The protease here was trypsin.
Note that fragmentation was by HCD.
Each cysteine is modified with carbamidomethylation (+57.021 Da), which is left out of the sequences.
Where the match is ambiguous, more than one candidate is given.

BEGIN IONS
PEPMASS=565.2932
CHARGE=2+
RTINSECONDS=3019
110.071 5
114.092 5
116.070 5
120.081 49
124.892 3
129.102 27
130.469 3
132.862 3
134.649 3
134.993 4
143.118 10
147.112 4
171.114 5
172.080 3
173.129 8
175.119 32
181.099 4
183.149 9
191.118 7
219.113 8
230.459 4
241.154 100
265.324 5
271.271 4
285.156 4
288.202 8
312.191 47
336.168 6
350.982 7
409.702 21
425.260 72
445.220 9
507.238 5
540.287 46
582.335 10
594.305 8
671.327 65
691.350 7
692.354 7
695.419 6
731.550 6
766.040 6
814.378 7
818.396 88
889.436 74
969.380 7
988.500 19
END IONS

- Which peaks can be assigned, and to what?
  y1 +R (175.119) | y2 +I (288.202) | y3 +H (425.260) | y4 +D (540.287) | y5 +M (671.327) | y5(2+) (336.168) | y6 +F (818.396) | y6(2+) (409.702) | y7 +A (889.436) | y7(2+) (445.220) | y8 +V (988.500) | b2 +(+42.01)-VV (241.154) | b3 +A (312.191) | a1 (114.092) | int. VA-28 (143.118) | int. VA (171.114) | int. AF-28 (191.118) | int. AF (219.113) | immonium H (110.071) | immonium F (120.081)

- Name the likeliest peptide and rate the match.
  1. (+42.01)-VVAFMDHIR, probability 0.99

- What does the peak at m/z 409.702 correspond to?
  m/z 409.702 represents y6(2+), namely the last 6 residues (FMDHIR), charge 2+.

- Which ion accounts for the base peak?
  Ion: b2. m/z: 241.154. Corresponds to the first 2 residues (VV), charge 1+.

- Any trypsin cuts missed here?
  No, none.